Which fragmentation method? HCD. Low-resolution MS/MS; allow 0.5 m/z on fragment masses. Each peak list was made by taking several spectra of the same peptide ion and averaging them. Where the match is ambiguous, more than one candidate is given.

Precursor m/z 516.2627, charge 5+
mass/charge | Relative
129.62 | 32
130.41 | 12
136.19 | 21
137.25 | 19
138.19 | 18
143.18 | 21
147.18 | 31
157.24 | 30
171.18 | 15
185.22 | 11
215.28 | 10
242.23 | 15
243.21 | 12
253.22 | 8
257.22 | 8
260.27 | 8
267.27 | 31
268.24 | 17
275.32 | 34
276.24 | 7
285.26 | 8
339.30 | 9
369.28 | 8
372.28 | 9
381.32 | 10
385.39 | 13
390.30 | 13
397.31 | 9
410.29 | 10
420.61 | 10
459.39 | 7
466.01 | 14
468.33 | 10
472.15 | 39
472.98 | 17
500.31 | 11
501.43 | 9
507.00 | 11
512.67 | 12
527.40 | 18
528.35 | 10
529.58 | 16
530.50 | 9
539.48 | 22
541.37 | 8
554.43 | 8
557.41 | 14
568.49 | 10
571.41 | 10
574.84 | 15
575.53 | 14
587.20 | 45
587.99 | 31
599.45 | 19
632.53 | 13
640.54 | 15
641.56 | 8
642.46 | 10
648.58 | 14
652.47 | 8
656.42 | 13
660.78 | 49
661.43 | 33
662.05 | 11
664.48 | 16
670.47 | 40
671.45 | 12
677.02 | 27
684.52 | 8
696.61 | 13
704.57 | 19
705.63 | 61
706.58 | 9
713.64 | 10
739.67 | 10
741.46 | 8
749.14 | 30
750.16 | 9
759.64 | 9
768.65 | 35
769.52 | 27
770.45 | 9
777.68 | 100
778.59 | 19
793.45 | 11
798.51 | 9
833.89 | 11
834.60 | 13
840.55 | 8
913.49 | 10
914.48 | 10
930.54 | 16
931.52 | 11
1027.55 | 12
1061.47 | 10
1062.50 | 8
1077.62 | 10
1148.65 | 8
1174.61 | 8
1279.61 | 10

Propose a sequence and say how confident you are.
IEEGVAAVAALGSGGFAFHEHHDKK - 0.99

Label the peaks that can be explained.
147.18 y1, 215.28 a2, 257.22 y2-H2O, 275.32 y2, 372.28 b3, 390.30 y3, 397.31 y6 2+, 466.01 y7 2+, 527.40 y4, 539.48 y8 2+, 541.37 b12 2+, 571.41 a6, 599.45 b6, 648.58 y10 2+, 652.47 b7-H2O, 660.78 y19 3+, 664.48 y5, 670.47 b7, 671.45 b7 M+1, 677.02 y11 2+, 705.63 y12 2+, 749.14 y13 2+, 768.65 b23 3+ or y14-H2O 2+, 777.68 y14 2+, 793.45 y6, 840.55 b9, 913.49 y7-NH3, 930.54 y7, 931.52 y7 M+1, 1077.62 y8, 1148.65 y9